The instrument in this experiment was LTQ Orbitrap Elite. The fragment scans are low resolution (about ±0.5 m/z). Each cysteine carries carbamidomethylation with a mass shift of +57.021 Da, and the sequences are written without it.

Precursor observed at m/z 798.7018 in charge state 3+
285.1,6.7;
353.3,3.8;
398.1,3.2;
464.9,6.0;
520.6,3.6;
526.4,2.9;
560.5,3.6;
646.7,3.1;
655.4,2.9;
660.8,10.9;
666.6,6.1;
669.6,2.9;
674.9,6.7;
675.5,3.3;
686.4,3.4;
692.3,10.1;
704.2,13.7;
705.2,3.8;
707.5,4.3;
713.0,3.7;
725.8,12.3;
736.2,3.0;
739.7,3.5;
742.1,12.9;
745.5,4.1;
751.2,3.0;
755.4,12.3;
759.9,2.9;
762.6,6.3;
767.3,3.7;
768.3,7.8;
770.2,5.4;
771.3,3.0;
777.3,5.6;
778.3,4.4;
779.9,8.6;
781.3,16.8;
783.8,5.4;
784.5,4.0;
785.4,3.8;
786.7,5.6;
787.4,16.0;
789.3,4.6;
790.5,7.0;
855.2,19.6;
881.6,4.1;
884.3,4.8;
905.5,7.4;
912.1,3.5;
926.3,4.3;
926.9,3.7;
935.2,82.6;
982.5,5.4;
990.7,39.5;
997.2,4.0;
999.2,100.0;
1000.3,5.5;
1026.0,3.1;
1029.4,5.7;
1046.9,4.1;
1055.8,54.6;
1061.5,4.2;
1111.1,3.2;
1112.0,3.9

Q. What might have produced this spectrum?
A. GNLLQCVCTGNGRGEWKCER
Match probability: 99%

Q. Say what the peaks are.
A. b3 at 285.1, b4 at 398.1, b5 at 526.4, y11^2+ at 674.9, b6 at 686.4, y17^3+ at 704.2, y18^3+ at 742.1, b7-17 at 768.3, y19^3+ at 779.9, y14^2+ at 855.2, y15^2+ at 935.2, y16^2+ at 999.2, y17^2+ at 1055.8, y18^2+ at 1112.0

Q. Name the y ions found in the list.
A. y11, y14, y15, y16, y17, y18 and y19.

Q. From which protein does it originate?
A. Fibronectin (Fn1, P11276), residues 254 to 273.

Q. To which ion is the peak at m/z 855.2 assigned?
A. Peak m/z 855.2 -> y14^2+: the last 14 residues (VCTGNGRGEWKCER), charge 2+.

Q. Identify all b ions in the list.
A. b3, b4, b5 and b6.